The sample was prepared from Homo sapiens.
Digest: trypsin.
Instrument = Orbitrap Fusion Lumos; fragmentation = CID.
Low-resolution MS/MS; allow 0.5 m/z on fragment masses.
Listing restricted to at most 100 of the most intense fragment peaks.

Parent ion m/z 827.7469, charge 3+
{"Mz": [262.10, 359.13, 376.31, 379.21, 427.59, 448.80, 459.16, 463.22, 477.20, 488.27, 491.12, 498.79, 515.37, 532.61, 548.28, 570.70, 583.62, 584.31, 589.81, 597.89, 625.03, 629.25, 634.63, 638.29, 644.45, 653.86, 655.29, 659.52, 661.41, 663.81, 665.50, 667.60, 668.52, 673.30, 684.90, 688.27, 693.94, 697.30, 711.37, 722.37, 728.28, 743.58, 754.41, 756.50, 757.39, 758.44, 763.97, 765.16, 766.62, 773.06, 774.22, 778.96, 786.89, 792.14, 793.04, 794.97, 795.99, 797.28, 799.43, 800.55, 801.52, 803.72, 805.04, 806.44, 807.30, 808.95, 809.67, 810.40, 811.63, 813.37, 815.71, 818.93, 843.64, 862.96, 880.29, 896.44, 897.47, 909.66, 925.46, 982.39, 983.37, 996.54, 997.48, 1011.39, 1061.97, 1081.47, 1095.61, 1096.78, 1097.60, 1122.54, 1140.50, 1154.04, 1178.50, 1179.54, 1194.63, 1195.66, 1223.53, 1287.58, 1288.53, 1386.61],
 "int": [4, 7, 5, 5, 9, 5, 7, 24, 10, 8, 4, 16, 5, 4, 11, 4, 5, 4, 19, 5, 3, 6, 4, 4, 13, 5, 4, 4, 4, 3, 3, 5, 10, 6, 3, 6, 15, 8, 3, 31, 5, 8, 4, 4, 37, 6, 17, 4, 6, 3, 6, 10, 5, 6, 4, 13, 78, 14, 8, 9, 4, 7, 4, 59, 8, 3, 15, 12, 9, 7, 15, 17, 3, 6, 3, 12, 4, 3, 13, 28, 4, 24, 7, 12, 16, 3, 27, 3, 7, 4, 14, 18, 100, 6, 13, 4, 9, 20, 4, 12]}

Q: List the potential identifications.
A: (tmt)-EGVNQPAAVVM(ox)EDSSPHEALR, confident, 99%

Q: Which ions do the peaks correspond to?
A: 463.22 b(7)++ or y(12)+++, 488.27 y(4), 498.79 b(8)++, 515.37 b(3), 548.28 b(9)++, 597.89 b(10)++, 629.25 b(4), 644.45 y(11)++, 693.94 y(12)++, 722.37 y(6), 757.39 b(5), 758.44 b(5) M+1, 778.96 y(14)++, 862.96 y(16)++, 896.44 y(8), 925.46 b(7), 996.54 b(8), 1011.39 y(9), 1061.97 y(20)++ or b(18)++, 1095.61 b(9), 1096.78 b(9) M+1, 1097.60 b(19)++, 1122.54 y(10)-H2O, 1140.50 y(10), 1154.04 b(20)++, 1194.63 b(10), 1195.66 b(10) M+1, 1287.58 y(11), 1288.53 y(11) M+1, 1386.61 y(12)